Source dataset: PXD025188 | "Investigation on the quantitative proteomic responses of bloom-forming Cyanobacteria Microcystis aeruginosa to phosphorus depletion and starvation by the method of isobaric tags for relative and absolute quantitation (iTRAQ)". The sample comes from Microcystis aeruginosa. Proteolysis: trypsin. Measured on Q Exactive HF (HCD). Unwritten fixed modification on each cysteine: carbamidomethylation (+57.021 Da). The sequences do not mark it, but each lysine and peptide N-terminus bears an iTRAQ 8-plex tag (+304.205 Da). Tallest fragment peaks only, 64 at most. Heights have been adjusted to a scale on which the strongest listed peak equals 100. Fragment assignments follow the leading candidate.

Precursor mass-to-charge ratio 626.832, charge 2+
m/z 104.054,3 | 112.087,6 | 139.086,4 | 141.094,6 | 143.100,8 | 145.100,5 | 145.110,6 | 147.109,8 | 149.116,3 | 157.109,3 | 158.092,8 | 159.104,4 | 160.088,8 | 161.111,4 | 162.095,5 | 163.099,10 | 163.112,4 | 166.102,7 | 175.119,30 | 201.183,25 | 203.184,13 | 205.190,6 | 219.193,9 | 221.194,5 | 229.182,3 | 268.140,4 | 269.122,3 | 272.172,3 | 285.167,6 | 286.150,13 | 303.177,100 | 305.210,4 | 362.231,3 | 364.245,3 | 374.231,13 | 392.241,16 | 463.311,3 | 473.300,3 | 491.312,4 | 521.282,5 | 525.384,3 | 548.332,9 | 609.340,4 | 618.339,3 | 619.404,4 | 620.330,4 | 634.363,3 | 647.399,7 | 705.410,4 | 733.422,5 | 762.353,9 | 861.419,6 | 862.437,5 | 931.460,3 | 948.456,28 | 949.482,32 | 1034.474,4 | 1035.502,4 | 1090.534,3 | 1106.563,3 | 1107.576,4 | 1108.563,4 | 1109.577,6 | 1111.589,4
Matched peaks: 303.177: y2; 175.119: y1; 392.241: b1; 286.150: y2-NH3; 548.332: b3; 762.353: y7; 158.092: y1-NH3; 647.399: b4; 861.419: y8; 112.087: imm R-NH3; 285.167: y2-H2O; 491.312: b2; 619.404: a4; 305.210: tag ion; 473.300: b2-H2O; 157.109: y1-H2O; 104.054: imm M; 463.311: a2; 364.245: a1
Candidate sequences:
#1 SVGVMGDQR	very strong, 99%
Share of listed intensity explained: 44% | Cleavages seen: 6 of 8 | From protein: GMP synthase [glutamine-hydrolyzing] (guaA, B0JW58) | Position in protein: 472-480 | Observed mass: 1251.649 Da | Order taken from the database: M5-D7